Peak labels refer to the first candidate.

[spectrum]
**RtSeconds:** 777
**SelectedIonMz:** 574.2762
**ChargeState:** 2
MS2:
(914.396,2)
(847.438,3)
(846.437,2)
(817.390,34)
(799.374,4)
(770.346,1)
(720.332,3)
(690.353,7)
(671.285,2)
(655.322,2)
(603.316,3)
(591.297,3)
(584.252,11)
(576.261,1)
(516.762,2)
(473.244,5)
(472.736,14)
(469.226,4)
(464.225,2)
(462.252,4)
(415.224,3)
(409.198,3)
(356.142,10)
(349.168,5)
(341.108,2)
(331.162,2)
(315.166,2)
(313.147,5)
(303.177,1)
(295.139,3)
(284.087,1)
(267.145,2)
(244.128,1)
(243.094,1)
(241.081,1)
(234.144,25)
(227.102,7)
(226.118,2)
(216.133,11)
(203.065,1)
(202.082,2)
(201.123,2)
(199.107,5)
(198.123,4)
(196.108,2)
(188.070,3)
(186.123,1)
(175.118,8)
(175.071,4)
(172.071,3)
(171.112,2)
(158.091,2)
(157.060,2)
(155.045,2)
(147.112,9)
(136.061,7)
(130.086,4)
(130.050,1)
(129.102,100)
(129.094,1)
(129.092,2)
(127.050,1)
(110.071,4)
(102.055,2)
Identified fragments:
147.11,y1 +K
234.14,y2 +S
349.17,y3 +D
462.25,y4 +L
591.30,y5 +E
720.33,y6 +E
817.39,y7 +P
409.20,y7++
473.24,y8++ +K
516.76,y9++ +S
203.07,b2 +DS
331.16,b3 +K
799.37,b7
914.40,b8 +D
129.10,y1-H2O
130.09,y1-NH3
216.13,y2-H2O
313.15,b3-H2O
175.07,a2
356.14,PEE internal
469.23,PEEL internal
584.25,PEELD internal
671.29,PEELDS internal
102.06,immonium E
Putative IDs:
- DSKPEELDSK (confidence 99%)
Chemical formula: C47H78N12O21
Monoisotopic mass: 1146.5404 Da
Residues the ladder does not order: none

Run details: The proteins had been digested by trypsin. The instrument was Q Exactive, and the fragmentation method was HCD.